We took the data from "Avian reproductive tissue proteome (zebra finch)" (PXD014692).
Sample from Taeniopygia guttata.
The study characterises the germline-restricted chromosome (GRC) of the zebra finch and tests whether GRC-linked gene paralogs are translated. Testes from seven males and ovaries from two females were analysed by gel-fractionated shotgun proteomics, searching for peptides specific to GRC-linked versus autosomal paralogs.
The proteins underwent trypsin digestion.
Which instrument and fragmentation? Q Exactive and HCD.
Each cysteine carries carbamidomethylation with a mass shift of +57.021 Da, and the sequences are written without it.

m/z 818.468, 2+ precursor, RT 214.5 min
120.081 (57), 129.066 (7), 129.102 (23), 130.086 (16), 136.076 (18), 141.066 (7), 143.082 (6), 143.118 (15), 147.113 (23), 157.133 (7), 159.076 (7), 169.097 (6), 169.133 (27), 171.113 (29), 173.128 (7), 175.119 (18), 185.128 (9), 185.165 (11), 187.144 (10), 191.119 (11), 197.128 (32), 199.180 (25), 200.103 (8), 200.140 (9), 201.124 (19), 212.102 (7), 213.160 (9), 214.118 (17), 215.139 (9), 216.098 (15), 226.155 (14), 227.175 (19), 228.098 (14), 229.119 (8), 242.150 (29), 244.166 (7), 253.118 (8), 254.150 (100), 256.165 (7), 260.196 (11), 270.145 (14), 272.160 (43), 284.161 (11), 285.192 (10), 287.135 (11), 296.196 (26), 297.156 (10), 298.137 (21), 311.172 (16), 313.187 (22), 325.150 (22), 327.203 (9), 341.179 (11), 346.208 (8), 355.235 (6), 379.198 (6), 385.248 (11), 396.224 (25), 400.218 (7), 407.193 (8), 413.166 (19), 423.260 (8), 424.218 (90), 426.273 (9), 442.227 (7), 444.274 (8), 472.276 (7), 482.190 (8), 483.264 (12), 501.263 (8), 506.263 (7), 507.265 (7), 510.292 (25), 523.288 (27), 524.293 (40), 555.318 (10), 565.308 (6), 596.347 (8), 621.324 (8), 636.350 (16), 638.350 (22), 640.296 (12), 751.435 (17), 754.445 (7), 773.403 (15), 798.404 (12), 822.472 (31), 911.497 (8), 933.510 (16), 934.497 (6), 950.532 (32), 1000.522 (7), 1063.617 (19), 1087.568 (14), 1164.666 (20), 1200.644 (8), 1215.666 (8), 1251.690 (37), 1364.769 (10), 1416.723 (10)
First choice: GTILSTLQAIQSYLK, 0.99
Modifications: none
Calculated monoisotopic mass: 1634.9243 Da
Matched intensity: 35%
Bonds covered: 13 of 14
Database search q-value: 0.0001
Protein: Apolipoprotein B (APOB, A0A674HR54)
Protein positions: 2061-2075
Measured neutral mass: 1634.921 Da
Assignments: 129.102 -> y1-18 | 130.086 -> y1-17 | 136.076 -> immonium Y | 141.066 -> b2-18 | 147.113 -> y1 | 159.076 -> b2 | 244.166 -> a3 | 254.150 -> b3-18 | 260.196 -> y2 | 272.160 -> b3 | 313.187 -> LQA internal | 385.248 -> b4 | 400.218 -> AIQS internal | 423.260 -> y3 | 426.273 -> LQAI internal | 472.276 -> b5 | 510.292 -> y4 | 555.318 -> b6-18 | 621.324 -> y5-17 | 638.350 -> y5 | 751.435 -> y6 | 822.472 -> y7 | 933.510 -> y8-17 | 950.532 -> y8 | 1063.617 -> y9 | 1164.666 -> y10 | 1251.690 -> y11 | 1364.769 -> y12